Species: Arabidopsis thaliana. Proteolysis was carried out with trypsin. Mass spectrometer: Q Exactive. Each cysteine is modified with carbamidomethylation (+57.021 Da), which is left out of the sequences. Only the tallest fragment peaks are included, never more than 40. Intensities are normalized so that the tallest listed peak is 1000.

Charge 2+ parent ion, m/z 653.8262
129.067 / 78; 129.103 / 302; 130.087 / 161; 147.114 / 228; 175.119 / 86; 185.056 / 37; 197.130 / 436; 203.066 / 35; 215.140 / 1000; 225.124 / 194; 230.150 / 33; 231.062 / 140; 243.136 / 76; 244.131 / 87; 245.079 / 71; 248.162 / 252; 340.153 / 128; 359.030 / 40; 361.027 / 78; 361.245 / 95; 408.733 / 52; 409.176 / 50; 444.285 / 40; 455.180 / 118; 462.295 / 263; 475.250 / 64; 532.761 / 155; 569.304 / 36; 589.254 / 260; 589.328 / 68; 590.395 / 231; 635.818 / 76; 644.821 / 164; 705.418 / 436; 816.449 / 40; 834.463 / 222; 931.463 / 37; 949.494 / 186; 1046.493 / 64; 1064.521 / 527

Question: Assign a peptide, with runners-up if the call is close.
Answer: EIDDEN[Deamidated]KTLTK (near certain)

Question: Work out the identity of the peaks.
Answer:
m/z 129.103: y1-H2O
m/z 130.087: y1-NH3
m/z 147.114: y1
m/z 203.066: DD-CO internal
m/z 215.140: a2
m/z 225.124: b2-H2O
m/z 230.150: y2-H2O
m/z 231.062: DD internal
m/z 243.136: b2
m/z 244.131: N[Deamidated]K internal
m/z 245.079: DE internal
m/z 248.162: y2
m/z 340.153: b3-H2O
m/z 361.245: y3
m/z 408.733: y7-H2O(2+)
m/z 444.285: y4-H2O
m/z 455.180: b4-H2O
m/z 462.295: y4
m/z 475.250: y8(2+)
m/z 532.761: y9(2+)
m/z 590.395: y5
m/z 644.821: precursor-H2O(2+)
m/z 705.418: y6
m/z 816.449: y7-H2O
m/z 834.463: y7
m/z 949.494: y8
m/z 1064.521: y9

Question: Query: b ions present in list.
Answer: b2.

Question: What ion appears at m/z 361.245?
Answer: Peak m/z 361.245 -> y3: the last 3 residues (LTK), charge 1+.

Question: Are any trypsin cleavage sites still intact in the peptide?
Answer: 1, on the C-terminal side of K7.